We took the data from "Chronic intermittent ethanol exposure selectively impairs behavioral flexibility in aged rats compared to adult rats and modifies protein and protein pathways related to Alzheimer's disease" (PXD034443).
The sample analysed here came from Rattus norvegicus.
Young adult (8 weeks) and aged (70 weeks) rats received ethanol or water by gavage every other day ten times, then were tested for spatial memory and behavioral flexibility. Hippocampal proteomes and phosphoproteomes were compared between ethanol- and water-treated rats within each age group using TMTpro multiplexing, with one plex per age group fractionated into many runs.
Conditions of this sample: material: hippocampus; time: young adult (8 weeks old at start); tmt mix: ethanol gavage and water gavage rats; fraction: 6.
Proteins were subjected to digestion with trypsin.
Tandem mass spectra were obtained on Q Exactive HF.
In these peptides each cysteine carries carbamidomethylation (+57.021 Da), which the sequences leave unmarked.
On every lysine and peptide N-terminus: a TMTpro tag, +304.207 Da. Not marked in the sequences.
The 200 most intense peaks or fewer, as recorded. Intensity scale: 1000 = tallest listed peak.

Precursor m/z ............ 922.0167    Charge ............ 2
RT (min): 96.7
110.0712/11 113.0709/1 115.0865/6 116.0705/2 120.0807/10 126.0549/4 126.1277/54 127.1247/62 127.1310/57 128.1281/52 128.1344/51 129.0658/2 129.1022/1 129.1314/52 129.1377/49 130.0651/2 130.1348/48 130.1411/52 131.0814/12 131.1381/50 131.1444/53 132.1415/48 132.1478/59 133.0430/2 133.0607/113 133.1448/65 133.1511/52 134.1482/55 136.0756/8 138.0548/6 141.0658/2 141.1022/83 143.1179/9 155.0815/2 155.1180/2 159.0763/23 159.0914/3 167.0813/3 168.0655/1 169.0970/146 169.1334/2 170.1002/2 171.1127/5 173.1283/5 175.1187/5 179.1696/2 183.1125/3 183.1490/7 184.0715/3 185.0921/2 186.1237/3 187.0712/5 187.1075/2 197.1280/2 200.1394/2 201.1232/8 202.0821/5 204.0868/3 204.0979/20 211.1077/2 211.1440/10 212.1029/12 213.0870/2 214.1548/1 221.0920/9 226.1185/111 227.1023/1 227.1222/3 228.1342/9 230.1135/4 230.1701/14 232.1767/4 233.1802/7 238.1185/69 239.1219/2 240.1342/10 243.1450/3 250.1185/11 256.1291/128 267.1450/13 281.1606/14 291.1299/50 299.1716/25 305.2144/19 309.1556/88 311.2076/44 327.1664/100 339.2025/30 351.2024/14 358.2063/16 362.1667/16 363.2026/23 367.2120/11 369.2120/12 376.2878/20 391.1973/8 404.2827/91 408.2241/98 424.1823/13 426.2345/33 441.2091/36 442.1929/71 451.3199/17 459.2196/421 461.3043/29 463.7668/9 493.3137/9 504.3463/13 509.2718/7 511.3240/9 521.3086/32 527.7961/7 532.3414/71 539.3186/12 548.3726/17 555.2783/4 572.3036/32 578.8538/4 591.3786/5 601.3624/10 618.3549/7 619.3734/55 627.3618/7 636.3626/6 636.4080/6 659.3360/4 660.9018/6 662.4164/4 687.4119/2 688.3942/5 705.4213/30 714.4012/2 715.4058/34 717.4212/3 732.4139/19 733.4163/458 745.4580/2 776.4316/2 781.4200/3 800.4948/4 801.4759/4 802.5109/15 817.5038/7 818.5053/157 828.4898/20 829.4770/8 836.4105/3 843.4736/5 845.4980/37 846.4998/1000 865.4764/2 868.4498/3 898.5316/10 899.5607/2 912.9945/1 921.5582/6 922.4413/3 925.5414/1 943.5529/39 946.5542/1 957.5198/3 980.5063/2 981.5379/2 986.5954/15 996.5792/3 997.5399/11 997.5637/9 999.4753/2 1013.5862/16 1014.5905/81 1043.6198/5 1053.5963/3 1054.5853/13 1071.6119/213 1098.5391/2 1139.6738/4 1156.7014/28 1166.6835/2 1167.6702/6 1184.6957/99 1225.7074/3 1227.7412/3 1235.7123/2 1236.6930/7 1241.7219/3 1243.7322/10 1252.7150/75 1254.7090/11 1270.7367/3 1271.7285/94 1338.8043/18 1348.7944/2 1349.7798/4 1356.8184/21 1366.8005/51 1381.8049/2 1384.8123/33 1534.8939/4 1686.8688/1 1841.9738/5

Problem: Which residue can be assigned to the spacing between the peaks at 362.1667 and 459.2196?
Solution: Gap of 97.0529 observed, consistent with residue mass 97.0528 for proline (P).

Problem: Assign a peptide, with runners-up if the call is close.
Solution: VGASNLPAGISLPASAN (prob. 99%)

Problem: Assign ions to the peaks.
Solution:
mz,ion
126.1277,tag reporter
127.1247,tag reporter
127.1310,tag reporter
128.1281,tag reporter
128.1344,tag reporter
129.0658,int. GA
129.1314,tag reporter
129.1377,tag reporter
130.1348,tag reporter
130.1411,tag reporter
131.0814,int. AS-CO
131.1381,tag reporter
131.1444,tag reporter
132.1415,tag reporter
132.1478,tag reporter
133.1448,tag reporter
133.1511,tag reporter
134.1482,tag reporter
141.0658,int. AS-H2O
141.1022,int. PA-CO
143.1179,int. GI-CO
159.0763,int. AS
169.0970,int. PA
170.1002,int. PA isotope
171.1127,int. GI
173.1283,int. IS-CO
183.1125,int. IS-H2O
183.1490,int. LP-CO
184.0715,int. SN-H2O
187.0712,y2-NH3
200.1394,int. NL-CO
201.1232,int. IS
202.0821,int. SN
204.0979,y2
211.1440,int. LP
212.1029,int. ASA-H2O
226.1185,int. PAG
227.1222,int. PAG isotope
228.1342,int. NL
230.1135,int. ASA
238.1185,int. PAS-H2O
239.1219,int. PAS-H2O isotope
256.1291,int. PAS
291.1299,y3
305.2144,tag ion
327.1664,int. PASA
339.2025,int. LPAG
362.1667,y4
369.2120,int. SLPA
376.2878,a1
404.2827,b1
426.2345,int. PAGIS
441.2091,y5-H2O
442.1929,y5-NH3
459.2196,y5
461.3043,b2
504.3463,a3
532.3414,b3
539.3186,int. PAGISL
555.2783,y6-NH3
572.3036,y6
591.3786,a4
601.3624,b4-H2O
619.3734,b4
659.3360,y7
705.4213,a5
715.4058,b5-H2O
733.4163,b5
818.5053,a6
828.4898,b6-H2O
829.4770,b6-NH3
846.4998,b6
925.5414,b7-H2O
943.5529,b7
980.5063,y11-NH3
986.5954,a8
996.5792,b8-H2O
997.5399,y11
997.5637,b8-NH3
1014.5905,b8
1043.6198,a9
1053.5963,b9-H2O
1054.5853,b9-NH3
1071.6119,b9
1156.7014,a10
1166.6835,b10-H2O
1167.6702,b10-NH3
1184.6957,b10
1243.7322,a11
1254.7090,b11-NH3
1271.7285,b11
1356.8184,a12
1366.8005,b12-H2O
1384.8123,b12
1534.8939,b14-H2O

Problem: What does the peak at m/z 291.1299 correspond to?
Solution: The signal at m/z 291.1299 is annotated y3: the last 3 residues (SAN), charge 1+.

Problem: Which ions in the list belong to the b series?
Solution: b1, b2, b3, b4, b5, b6, b7, b8, b9, b10, b11 and b12.

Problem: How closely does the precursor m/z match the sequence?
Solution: Compared with the calculated m/z (922.0159), the error amounts to +0.9 ppm.